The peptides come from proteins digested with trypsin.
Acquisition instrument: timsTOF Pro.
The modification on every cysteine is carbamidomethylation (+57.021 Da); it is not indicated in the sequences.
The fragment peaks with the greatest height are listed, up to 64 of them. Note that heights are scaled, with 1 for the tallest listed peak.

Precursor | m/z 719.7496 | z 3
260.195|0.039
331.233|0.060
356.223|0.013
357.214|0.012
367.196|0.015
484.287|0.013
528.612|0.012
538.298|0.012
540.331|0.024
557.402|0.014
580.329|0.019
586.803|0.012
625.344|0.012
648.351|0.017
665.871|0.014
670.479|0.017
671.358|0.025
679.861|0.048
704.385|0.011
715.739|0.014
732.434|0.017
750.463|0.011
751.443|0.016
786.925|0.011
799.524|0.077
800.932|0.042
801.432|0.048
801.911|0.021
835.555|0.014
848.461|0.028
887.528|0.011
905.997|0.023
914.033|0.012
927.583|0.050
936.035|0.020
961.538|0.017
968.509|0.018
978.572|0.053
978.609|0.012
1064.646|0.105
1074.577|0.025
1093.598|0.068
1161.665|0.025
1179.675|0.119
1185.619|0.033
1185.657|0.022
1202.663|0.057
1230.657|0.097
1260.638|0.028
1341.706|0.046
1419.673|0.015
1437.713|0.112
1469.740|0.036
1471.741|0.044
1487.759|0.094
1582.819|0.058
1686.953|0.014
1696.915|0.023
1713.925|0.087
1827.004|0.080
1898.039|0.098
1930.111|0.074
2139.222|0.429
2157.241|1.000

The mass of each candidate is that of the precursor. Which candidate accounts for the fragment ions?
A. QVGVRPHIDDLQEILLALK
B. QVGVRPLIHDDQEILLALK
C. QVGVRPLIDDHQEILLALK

The answer is C, QVGVRPLIDDHQEILLALK. Matched b and y ions: 16 for A, 18 for B and 22 for C.

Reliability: confident
Fragment ions: {"2157.24": "precursor", "1179.68": "y10", "1064.65": "y9", "1898.04": "b17", "1230.66": "b11", "1487.76": "b13", "1713.93": "b15", "1827.00": "b16", "799.52": "y7", "1930.11": "y17", "1093.60": "b10", "331.23": "y3", "1582.82": "b14-H2O", "1202.66": "a11", "978.57": "b9", "927.58": "y8", "801.43": "b14 2+ isotope", "679.86": "b12 2+", "1341.71": "b12-NH3", "800.93": "b14 2+", "260.20": "y2", "1469.74": "b13-H2O", "848.46": "b15-H2O 2+", "1161.67": "y10-H2O", "671.36": "b12-NH3 2+", "540.33": "b5", "1696.92": "b15-NH3", "670.48": "y6", "961.54": "b9-NH3", "367.20": "b4-NH3", "557.40": "y5", "538.30": "b10-H2O 2+", "704.39": "y12 2+", "887.53": "y15 2+", "750.46": "b7"}